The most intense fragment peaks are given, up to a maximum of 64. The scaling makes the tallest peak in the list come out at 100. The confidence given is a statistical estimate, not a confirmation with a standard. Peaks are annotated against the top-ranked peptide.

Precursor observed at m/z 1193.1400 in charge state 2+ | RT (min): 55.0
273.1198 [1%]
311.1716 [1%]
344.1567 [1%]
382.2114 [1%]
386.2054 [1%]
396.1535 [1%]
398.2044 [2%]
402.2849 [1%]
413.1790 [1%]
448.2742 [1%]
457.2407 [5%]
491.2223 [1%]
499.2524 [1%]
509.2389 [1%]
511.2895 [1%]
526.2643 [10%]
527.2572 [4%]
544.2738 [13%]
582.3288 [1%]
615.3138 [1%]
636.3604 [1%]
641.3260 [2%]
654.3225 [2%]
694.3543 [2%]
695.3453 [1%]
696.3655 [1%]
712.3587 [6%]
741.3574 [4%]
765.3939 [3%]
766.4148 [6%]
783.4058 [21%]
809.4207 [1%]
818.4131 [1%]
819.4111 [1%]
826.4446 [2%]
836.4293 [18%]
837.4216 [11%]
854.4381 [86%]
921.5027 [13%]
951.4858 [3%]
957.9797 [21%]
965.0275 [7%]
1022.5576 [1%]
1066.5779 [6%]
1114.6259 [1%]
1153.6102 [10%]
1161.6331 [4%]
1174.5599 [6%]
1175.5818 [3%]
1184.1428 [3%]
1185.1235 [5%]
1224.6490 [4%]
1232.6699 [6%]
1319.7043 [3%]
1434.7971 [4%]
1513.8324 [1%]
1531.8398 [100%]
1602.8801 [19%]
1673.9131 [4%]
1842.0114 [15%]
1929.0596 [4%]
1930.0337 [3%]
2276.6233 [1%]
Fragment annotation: 448.27 y4+, 636.36 y6+, 1066.58 y10+, 1153.61 y11+, 1224.65 y12+, 1434.80 y14+, 1531.84 y15+, 766.41 y15++, 1673.91 y17+, 1842.01 y19+, 921.50 y19++, 1929.06 y20+, 965.03 y20++, 344.16 b4+, 457.24 b5+, 544.27 b6+, 641.33 b7+, 712.36 b8+, 783.41 b9+, 854.44 b10+, 951.49 b11+, 1161.63 b13+, 1232.67 b14+, 1319.70 b15+, 1602.88 b18+, 1513.83 y15-H2O+, 526.26 b6-H2O+, 694.35 b8-H2O+, 695.35 b8-NH3+, 765.39 b9-H2O+, 836.43 b10-H2O+, 837.42 b10-NH3+, 826.44 a10+, 1184.14 precursor-H2O++, 273.12 SGQ internal, 311.17 PAAA internal, 386.21 SGQL internal
Top candidate: ASGQLSPAAAPPLASPSVFTSTLSK (prob. 99%)
Modified residues: none | Precursor error: +2.8 ppm | Intensity explained: 85%

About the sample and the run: Sample origin: Homo sapiens. Fragmentation was carried out by HCD.